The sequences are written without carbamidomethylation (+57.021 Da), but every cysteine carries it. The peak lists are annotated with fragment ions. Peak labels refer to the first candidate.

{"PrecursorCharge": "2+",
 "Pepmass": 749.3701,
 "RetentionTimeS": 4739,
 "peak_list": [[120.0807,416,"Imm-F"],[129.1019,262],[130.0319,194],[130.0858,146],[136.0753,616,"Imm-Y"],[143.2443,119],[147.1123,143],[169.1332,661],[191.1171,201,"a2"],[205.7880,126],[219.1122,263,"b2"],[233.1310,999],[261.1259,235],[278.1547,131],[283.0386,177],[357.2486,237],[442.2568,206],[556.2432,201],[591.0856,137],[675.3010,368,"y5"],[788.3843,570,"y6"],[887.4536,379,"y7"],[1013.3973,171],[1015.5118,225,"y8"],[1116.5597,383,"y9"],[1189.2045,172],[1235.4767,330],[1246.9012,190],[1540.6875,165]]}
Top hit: AFYTQVLNEQER 99%
Molecular formula: C66H100N18O22
Monoisotopic mass: 1496.7260 Da
Explained intensity: 41%
Bonds covered: 6 of 11
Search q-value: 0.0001
Protein match: Catalase (CAT, A0A671V6X8)
Position in protein: 434-445

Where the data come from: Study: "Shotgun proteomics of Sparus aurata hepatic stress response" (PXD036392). Sample from Sparus aurata. Experimental condition: material: liver; trial: overcrowding; time: 54 days. Digestion was done with trypsin. The peptides were measured on Q Exactive.